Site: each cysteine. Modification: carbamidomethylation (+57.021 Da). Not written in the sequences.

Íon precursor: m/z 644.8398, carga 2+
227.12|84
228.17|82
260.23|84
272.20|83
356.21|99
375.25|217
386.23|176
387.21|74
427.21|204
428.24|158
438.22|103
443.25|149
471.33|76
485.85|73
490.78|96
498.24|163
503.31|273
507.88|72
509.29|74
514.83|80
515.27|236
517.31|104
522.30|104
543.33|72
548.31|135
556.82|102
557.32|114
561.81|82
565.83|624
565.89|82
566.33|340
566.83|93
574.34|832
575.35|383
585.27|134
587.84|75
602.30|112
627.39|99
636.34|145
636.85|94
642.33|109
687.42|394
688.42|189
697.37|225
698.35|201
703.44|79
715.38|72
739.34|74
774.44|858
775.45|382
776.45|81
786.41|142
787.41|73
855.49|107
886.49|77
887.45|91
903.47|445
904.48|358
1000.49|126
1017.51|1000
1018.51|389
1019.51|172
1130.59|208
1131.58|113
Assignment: SALNESLAQDKL
Assignment confidence: secure, 99%
Modifications: none | Molecular formula: C54H93N15O21 | Error: -1.5 ppm | Explained intensity: 66% | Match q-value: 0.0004 | Precursor neutral mass: 1287.665 Da
Peaks accounted for: 260.23 y2, 375.25 y3, 503.31 y4, 574.34 y5, 687.42 y6, 774.44 y7, 903.47 y8, 1017.51 y9, 509.29 y9^2, 1130.59 y10, 565.83 y10^2, 272.20 b3, 386.23 b4, 515.27 b5, 602.30 b6, 715.38 b7, 786.41 b8, 557.32 y5-17, 1000.49 y9-17, 498.24 b5-17, 585.27 b6-17, 697.37 b7-18, 575.35 y5 13C, 688.42 y6 13C, 775.45 y7 13C, 787.41 b8 13C, 1018.51 y9 13C, 1131.58 y10 13C

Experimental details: The sample was sourced from Homo sapiens. Sample conditions: material: neural retina; clinical group: healthy (no visual impairment). Proteolysis was carried out with chymotrypsin. Instrument of acquisition: timsTOF Pro 2. Fragments were measured at unit resolution, so match them within 0.5 m/z.